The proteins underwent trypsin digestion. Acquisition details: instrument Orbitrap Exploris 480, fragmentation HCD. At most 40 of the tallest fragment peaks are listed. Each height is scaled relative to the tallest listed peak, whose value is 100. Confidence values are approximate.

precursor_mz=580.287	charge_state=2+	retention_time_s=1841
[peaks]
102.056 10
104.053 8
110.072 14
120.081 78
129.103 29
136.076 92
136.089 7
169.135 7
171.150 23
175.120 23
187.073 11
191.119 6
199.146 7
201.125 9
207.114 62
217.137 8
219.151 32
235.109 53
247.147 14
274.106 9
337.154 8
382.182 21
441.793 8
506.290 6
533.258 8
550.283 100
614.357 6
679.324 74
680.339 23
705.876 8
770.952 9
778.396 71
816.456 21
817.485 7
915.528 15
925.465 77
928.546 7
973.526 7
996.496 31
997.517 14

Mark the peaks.
102.056 is imm. E; 104.053 is imm. M; 120.081 is imm. F; 136.076 is imm. Y; 175.120 is y1; 207.114 is a2; 219.151 is FV-CO internal; 235.109 is b2; 247.147 is FV internal; 382.182 is b3; 533.258 is y4-NH3; 550.283 is y4; 679.324 is y5; 778.396 is y6; 925.465 is y7; 996.496 is y8

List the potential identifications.
YAFVEPMFR
Reliability: very high